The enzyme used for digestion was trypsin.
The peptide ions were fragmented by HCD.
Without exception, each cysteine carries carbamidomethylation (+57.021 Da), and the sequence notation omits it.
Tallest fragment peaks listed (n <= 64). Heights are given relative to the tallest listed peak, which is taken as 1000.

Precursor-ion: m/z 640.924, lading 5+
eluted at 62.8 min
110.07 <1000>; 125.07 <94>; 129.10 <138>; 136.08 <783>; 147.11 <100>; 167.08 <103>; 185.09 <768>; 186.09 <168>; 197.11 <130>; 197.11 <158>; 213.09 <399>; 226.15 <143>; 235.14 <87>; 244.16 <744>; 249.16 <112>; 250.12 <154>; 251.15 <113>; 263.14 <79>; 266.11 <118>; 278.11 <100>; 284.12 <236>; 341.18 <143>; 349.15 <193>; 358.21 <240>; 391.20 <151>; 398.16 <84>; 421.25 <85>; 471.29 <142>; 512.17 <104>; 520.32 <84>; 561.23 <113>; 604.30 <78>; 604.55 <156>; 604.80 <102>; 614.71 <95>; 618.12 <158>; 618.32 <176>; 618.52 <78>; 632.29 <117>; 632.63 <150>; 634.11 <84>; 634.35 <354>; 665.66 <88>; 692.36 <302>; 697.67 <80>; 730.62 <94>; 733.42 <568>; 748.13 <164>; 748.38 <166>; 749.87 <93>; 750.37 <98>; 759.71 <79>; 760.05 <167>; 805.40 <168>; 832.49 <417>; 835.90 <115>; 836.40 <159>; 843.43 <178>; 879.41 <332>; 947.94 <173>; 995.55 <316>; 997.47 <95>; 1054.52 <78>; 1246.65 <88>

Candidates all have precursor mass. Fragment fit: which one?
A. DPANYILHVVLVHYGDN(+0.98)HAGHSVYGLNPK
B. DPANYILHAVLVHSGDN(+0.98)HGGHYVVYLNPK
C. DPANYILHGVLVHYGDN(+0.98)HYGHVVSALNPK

Answer: B (DPANYILHAVLVHSGDN(+0.98)HGGHYVVYLNPK).

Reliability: high
Peak labels: imm(H) (110.07) | imm(Y) (136.08) | a2 (185.09) | y2 (244.16) | y6 (733.42) | y7 (832.49) | b2 (213.09) | y5 (634.35) | y16²⁺ (879.41) | y8 (995.55) | y12²⁺ (692.36) | y3 (358.21) | b3 (284.12) | ANY internal (349.15) | y17²⁺ (947.94) | AN internal (186.09) | y22³⁺ (805.40) | y21³⁺+i (760.05) | y15²⁺+i (836.40) | NY-CO internal (250.12) | NYI internal (391.20) | y17³⁺+i (632.63) | y3-NH3 (341.18) | y2-H2O (226.15) | y4 (471.29) | y1-H2O (129.10) | b3-H2O (266.11) | y17³⁺ (632.29) | y15²⁺ (835.90) | b5 (561.23) | LH internal (251.15) | y1 (147.11) | NY internal (278.11) | y13²⁺+i (750.37) | y18²⁺ (997.47) | y13²⁺ (749.87) | y11 (1246.65) | YV-CO internal (235.14) | LHAV internal (421.25) | b4 (398.16) | y21³⁺ (759.71) | YV internal (263.14)